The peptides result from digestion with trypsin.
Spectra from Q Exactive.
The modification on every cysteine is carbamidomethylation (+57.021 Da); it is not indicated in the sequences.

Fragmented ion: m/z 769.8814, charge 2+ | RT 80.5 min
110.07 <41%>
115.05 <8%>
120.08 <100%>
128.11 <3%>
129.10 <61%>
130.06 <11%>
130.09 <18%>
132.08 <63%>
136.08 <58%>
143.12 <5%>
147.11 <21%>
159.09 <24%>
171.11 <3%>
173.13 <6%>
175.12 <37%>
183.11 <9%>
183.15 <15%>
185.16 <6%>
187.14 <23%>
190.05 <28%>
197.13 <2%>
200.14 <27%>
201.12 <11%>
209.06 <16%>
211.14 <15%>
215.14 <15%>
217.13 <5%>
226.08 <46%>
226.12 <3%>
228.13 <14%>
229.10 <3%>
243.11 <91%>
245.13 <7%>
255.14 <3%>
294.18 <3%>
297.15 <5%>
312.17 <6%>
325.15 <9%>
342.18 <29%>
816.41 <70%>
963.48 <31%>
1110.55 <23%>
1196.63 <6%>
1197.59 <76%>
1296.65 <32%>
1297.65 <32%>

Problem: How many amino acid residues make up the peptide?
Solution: Residues: 13.

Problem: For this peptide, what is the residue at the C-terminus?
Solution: Residue: arginine (R).

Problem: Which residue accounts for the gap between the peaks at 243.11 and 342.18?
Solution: The residue matching the gap of 99.07 is valine (V), residue mass 99.07.

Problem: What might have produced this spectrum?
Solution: NQVSFFPFGWGPR
Match probability: 99%

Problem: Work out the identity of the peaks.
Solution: 120.08 -> imm(F), 159.09 -> imm(W), 175.12 -> y1, 200.14 -> internal QV-CO, 217.13 -> internal FP-CO, 226.08 -> b2-NH3, 228.13 -> internal QV, 243.11 -> b2, 245.13 -> internal FP, 255.14 -> y2-NH3, 312.17 -> y3-NH3, 325.15 -> b3-NH3, 342.18 -> b3, 816.41 -> y7, 963.48 -> y8, 1110.55 -> y9, 1197.59 -> y10, 1296.65 -> y11, 1297.65 -> y11 isotope

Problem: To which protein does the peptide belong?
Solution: (thale cress) hypothetical protein (AT9943_LOCUS11040, A0A7G2EQ69), residues 456 to 468; it is shared, with other genes numbering 4.